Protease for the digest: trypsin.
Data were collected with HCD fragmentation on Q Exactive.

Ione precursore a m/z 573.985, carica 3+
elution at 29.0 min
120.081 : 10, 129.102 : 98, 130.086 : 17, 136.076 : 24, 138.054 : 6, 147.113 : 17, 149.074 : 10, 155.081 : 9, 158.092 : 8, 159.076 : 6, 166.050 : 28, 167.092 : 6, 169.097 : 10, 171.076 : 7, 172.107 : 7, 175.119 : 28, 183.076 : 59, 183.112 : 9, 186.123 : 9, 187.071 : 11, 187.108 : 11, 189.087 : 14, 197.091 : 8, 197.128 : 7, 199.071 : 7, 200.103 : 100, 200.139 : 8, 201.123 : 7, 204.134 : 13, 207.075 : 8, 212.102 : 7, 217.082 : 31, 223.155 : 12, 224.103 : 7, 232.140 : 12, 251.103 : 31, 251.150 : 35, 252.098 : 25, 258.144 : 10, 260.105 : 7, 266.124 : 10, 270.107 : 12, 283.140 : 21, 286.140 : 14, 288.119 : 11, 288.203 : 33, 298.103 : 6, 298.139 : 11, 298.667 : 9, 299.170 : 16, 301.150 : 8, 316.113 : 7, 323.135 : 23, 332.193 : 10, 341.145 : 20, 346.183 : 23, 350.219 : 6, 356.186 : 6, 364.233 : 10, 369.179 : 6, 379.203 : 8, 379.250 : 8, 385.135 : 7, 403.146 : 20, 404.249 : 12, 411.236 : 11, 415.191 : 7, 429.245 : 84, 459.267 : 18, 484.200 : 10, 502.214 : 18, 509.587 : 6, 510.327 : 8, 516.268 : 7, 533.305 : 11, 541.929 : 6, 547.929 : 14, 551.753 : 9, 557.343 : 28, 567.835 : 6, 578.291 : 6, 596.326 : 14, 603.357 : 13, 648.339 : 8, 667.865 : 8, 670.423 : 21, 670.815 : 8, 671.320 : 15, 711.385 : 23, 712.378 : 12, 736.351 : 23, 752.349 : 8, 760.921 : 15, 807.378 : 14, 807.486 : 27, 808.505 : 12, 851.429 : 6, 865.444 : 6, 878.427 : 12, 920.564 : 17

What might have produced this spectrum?
AQVSEADVIHLKPGQK
Confidence: 0.99

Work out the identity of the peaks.
129.10 y1-18, 130.09 y1-17, 147.11 y1, 172.11 a2, 183.08 b2-17, 200.10 b2, 258.14 y2-17, 270.11 internal SEA-18, 283.14 internal PGQ, 286.14 internal ADV, 288.12 internal SEA, 298.10 internal EAD-18, 299.17 b3, 316.11 internal EAD, 332.19 y3, 350.22 internal VIH, 364.23 internal IHL, 369.18 b4-17, 403.15 internal SEAD, 404.25 y7(2+), 411.24 y4-18, 429.25 y4, 510.33 y9(2+), 557.34 y5, 567.84 y10(2+), 603.36 y11(2+), 667.87 y12(2+), 670.42 y6, 711.39 y13(2+), 760.92 y14(2+), 807.49 y7, 920.56 y8

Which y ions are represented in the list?
y1, y3, y4, y5, y6, y7, y8, y9, y10, y11, y12, y13 and y14.

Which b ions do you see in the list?
b2 and b3.

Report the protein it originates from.
Macrolide export protein MacA (macA, P64176), residues 227 to 242.